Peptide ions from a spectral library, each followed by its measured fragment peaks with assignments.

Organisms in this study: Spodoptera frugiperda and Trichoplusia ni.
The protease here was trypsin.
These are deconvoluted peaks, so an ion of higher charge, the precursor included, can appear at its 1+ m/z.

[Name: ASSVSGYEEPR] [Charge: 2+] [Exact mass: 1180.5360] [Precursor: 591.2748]
n	ProductMz	INTENSITY	assignment
1	110.072	9
2	112.087	3	imm R-NH3
3	113.071	6
4	115.087	3
5	116.071	2
6	120.081	2
7	127.051	1	internal SG-H2O
8	129.066	2
9	129.103	10
10	130.087	6
11	131.082	11	a2
12	136.076	13	imm Y
13	140.082	2
14	141.066	6	b2-H2O
15	141.102	8
16	145.061	2	internal SG
17	147.113	8
18	157.061	4	internal SS-H2O
19	157.108	2	y1-H2O
20	158.093	6	y1-NH3
21	159.077	13	b2
22	159.113	31	internal SV-CO
23	169.097	2	internal SV-H2O
24	171.076	2
25	171.113	1
26	174.055	1
27	175.072	3	internal SS
28	175.119	28	y1
29	183.056	1
30	183.077	5
31	187.108	11	internal SV
32	187.144	3
33	189.087	2
34	193.097	2	internal GY-CO
35	196.144	3
36	197.129	2
37	199.071	2
38	200.103	2
39	201.123	2
40	203.067	2
41	205.064	2
42	209.091	2
43	210.087	27
44	210.123	1
45	212.139	2
46	213.123	2
47	214.155	2
48	217.082	3
49	221.091	2	internal GY
50	226.119	3	internal VSG-H2O
51	228.098	36	b3-H2O
52	228.135	2
53	235.120	2
54	238.118	2
55	244.129	1	internal VSG
56	246.108	5	b3
57	255.145	18	y2-NH3
58	256.129	6	internal SSV-H2O
59	257.161	4
60	272.172	62	y2
61	274.140	3	internal SSV
62	274.188	18
63	281.161	4
64	299.171	7
65	308.124	3	internal SGY
66	317.182	4
67	318.129	3
68	327.166	6	b4-H2O
69	366.178	2
70	383.203	2	y3-H2O
71	384.190	1	y3-NH3
72	401.216	9	y3
73	437.167	2	internal SGYE
74	512.244	3	y9²⁺
75	530.258	13	y4
76	547.287	7
77	573.305	2
78	574.244	3
79	693.320	13	y5
80	744.338	2
81	750.342	38	y6
82	759.344	2
83	774.287	1
84	819.368	4	y7-H2O
85	820.358	3
86	837.374	100	y7
87	846.378	2
88	847.372	6
89	868.377	2
90	936.440	13	y8
91	939.414	4
92	953.425	2
93	967.431	2
94	1005.459	2	y9-H2O
95	1005.468	4
96	1023.474	13	y9
97	1033.437	3
98	1043.423	2
99	1099.554	2
100	1110.506	2	y10
Estimated confidence: 0.99